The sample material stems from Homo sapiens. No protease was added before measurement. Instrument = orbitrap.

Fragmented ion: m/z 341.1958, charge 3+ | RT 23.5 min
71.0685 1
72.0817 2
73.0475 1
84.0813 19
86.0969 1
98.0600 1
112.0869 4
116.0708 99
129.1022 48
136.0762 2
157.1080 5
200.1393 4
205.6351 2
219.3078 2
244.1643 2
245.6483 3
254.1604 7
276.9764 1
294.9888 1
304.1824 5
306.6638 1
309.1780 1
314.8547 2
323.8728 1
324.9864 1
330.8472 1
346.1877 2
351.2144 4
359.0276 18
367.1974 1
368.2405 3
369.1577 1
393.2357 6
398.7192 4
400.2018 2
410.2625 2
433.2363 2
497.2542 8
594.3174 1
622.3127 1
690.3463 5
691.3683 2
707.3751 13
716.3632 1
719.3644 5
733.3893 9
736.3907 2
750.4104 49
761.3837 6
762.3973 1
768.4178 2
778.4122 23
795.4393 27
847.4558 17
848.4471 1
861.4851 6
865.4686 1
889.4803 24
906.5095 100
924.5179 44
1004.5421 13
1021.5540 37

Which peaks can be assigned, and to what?
116.0708: y1, 244.1643: y2, 306.6638: y6++, 768.4178: y7, 865.4686: y8, 433.2363: y8++, 254.1604: b2, 410.2625: b3, 205.6351: b3++, 707.3751: b6, 778.4122: b7, 906.5095: b8, 98.0600: y1-H2O, 400.2018: y4-H2O, 848.4471: y8-NH3, 393.2357: b3-NH3, 245.6483: b4-NH3++, 690.3463: b6-NH3, 761.3837: b7-NH3, 889.4803: b8-NH3, 200.1393: internal-AK, 351.2144: internal-PRP, 369.1577: internal-PPCA, 497.2542: internal-PPCAK, 622.3127: internal-PRPPCA, 84.0813: immonium K-NH3, 112.0869: immonium R-NH3

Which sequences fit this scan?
{"RPRPPCAKP": "99%"}

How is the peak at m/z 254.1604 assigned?
m/z 254.1604, ion b2, the first 2 residues (RP), charge 1+.

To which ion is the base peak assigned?
The ion b8 gives the peak at m/z 906.5095; it corresponds to the first 8 residues (RPRPPCAK), charge 1+.

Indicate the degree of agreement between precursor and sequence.
Error in ppm: +0.5 (calculated m/z 341.1956).